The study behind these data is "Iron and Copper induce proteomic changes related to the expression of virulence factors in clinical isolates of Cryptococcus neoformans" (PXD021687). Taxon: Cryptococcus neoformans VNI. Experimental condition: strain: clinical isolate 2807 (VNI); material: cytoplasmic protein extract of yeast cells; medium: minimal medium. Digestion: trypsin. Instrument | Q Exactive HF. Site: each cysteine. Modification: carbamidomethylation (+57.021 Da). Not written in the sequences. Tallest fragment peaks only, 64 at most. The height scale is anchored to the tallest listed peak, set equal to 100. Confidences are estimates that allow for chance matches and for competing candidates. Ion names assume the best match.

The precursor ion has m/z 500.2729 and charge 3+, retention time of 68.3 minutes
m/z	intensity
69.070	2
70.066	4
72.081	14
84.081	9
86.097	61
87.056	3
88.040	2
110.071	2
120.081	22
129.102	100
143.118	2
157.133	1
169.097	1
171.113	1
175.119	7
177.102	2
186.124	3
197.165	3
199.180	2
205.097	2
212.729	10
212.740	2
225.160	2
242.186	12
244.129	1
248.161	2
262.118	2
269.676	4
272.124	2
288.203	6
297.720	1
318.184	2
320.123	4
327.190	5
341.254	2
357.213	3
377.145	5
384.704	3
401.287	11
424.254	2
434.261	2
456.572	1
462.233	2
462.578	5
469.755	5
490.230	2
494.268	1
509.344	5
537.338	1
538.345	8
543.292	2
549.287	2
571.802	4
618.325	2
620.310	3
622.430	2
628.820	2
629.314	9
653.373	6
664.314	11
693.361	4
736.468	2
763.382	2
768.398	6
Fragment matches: [(175.119, "y1"), (288.203, "y2"), (401.287, "y3"), (538.345, "y4"), (269.676, "y4(2+)"), (653.373, "y5"), (327.190, "y5(2+)"), (768.398, "y6"), (384.704, "y6(2+)"), (469.755, "y8(2+)"), (543.292, "y9(2+)"), (571.802, "y10(2+)"), (629.314, "y11(2+)"), (693.361, "y12(2+)"), (462.578, "y12(3+)"), (242.186, "b2"), (357.213, "b3"), (618.325, "b6"), (620.310, "y11-18(2+)"), (225.160, "b2-17"), (494.268, "precursor-18(3+)"), (143.118, "internal GL-28"), (171.113, "internal GL"), (177.102, "internal GF-28"), (205.097, "internal GF"), (244.129, "internal KD"), (262.118, "internal GFG"), (320.123, "internal DGF"), (377.145, "internal DGFG"), (84.081, "immonium K-17"), (86.097, "immonium L/I"), (88.040, "immonium D"), (110.071, "immonium H"), (120.081, "immonium F")]
Ranked matches:
1) IKDGFGLDN[Deamidated]HLLR | near certain
Modifications: deamidation on N9
Chemical formula: C67H107N19O20
Calculated mass: 1497.7940 Da
Intensity explained: 53%
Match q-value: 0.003
Protein's organism: Cryptococcus neoformans
Neutral mass: 1497.797 Da
Residues the ladder does not order: none